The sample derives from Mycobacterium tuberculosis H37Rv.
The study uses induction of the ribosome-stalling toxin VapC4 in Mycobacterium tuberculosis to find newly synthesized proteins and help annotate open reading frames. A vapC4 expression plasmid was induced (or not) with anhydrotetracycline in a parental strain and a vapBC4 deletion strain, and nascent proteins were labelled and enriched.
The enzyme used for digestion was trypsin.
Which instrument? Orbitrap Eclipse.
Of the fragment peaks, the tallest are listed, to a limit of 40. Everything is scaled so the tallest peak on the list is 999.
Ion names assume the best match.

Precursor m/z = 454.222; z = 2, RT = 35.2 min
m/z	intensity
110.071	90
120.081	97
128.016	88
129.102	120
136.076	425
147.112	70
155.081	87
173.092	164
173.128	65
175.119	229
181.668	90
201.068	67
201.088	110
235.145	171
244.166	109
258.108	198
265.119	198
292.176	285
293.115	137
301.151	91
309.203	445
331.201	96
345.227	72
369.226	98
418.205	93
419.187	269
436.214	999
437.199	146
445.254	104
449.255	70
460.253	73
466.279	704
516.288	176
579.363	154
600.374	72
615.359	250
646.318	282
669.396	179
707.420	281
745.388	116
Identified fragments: {"129.102": "y1-H2O", "147.112": "y1", "244.166": "y2", "292.176": "y6-NH3++", "331.201": "y3", "600.374": "y6"}
Putative IDs:
1) M[Oxidation]C[Carbamidomethyl]AVVSPK	strong, 90%
Modified residues: oxidation on M1 and carbamidomethylation on C2; Theoretical neutral mass: 906.4303 Da; Intensity explained: 10%; Bond coverage: 4 of 7; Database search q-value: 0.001; Protein match: Phosphoribosylformylglycinamidine synthase subunit PurL (purL, P9WHL7); Residues: 341-348; Protein's organism: Mycobacterium tuberculosis